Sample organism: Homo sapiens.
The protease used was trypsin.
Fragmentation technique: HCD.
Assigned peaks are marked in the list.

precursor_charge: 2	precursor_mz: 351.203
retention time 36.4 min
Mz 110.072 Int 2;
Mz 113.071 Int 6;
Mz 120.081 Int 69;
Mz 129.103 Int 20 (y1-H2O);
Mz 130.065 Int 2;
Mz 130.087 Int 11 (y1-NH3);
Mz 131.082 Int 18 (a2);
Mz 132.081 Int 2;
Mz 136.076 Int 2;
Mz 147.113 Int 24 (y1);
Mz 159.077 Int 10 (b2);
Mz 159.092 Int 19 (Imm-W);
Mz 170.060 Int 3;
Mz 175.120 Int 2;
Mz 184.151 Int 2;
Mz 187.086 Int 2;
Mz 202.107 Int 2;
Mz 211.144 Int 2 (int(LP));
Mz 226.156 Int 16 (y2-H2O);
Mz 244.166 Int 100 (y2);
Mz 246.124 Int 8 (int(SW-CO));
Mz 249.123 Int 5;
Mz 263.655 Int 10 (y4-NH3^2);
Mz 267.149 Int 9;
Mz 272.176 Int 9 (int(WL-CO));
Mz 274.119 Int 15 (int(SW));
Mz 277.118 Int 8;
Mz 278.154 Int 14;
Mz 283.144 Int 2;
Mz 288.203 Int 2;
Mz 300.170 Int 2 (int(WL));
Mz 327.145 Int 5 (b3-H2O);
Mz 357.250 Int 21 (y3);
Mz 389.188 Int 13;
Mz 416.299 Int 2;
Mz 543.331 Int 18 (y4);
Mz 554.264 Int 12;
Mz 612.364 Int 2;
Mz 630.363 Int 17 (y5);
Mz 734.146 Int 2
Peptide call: ASWLPK
Posterior probability: 99%
Mods: none; Chemical formula: C34H52N8O8; Theoretical neutral mass: 700.3908 Da; Matched intensity: 67%; Protein match: Zinc finger protein 638 (ZNF638, Q14966); Protein positions: 390-395; Organism: Homo sapiens; Precursor neutral mass: 700.391 Da